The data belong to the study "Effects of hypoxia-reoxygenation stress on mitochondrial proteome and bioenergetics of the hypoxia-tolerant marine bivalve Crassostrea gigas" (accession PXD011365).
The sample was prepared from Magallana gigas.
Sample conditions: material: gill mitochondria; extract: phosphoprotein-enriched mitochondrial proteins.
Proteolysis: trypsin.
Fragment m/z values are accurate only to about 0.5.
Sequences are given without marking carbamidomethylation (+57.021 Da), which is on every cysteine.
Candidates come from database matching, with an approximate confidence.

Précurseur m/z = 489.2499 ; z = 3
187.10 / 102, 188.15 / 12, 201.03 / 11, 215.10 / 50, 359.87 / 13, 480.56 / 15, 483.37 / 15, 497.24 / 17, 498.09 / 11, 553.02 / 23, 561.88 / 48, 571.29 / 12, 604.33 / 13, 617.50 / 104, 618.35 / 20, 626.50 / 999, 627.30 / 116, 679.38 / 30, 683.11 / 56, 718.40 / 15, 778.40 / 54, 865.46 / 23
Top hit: TLEEFKFYFNK
Confidence in the match: 99%
Modifications: none
Theoretical neutral mass: 1464.7289 Da
Error: -0.7 ppm
Intensity explained: 79%
Bond coverage: 4 of 10
Precursor neutral mass: 1464.728 Da
Fragment assignments:
187.10 / 102 a2, 188.15 / 12 ?, 201.03 / 11 ?, 215.10 / 50 b2, 359.87 / 13 ?, 480.56 / 15 ?, 483.37 / 15 ?, 497.24 / 17 ?, 498.09 / 11 ?, 553.02 / 23 y8-H2O^2+, 561.88 / 48 y8^2+, 571.29 / 12 ?, 604.33 / 13 ?, 617.50 / 104 y9-H2O^2+, 618.35 / 20 ?, 626.50 / 999 y9^2+, 627.30 / 116 ?, 679.38 / 30 ?, 683.11 / 56 y10^2+, 718.40 / 15 y5, 778.40 / 54 ?, 865.46 / 23 ?